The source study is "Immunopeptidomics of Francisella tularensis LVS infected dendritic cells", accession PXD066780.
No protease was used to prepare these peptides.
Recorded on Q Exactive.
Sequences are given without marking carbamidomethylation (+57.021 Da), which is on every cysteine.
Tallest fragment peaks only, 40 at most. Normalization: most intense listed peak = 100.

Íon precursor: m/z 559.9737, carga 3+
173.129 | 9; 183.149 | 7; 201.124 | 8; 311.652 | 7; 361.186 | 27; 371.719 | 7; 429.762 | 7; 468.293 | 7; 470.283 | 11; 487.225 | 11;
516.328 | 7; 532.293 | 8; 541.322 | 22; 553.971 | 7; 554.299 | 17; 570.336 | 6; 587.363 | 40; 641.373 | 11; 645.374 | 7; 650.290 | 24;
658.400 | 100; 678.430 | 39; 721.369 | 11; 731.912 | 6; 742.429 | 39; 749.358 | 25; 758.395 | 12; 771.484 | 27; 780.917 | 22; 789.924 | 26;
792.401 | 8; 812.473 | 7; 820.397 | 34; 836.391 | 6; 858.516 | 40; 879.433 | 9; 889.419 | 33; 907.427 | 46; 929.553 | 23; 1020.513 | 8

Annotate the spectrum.
int(SL-CO) = 173.129, int(SL) = 201.124, y8^2 = 429.762, int(ARNK) = 470.283, b4 = 487.225, y4 = 516.328, parent-H2O^3 = 553.971, parent-NH3^3 = 554.299, y5-NH3 = 570.336, y5 = 587.363, y6-NH3 = 641.373, b5 = 650.290, y6 = 658.400, a6 = 721.369, y13^2 = 731.912, b6 = 749.358, y7 = 771.484, b14^2 = 780.917, a7 = 792.401, b7 = 820.397, y8 = 858.516, a8 = 879.433, b8-H2O = 889.419, b8 = 907.427, y9 = 929.553, b9 = 1020.513

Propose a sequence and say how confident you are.
TNDRYVASLAARNKV, probability 99%

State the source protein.
Interleukin-6 receptor subunit beta (Il6st, Q00560, Mus musculus), residues 390 to 404.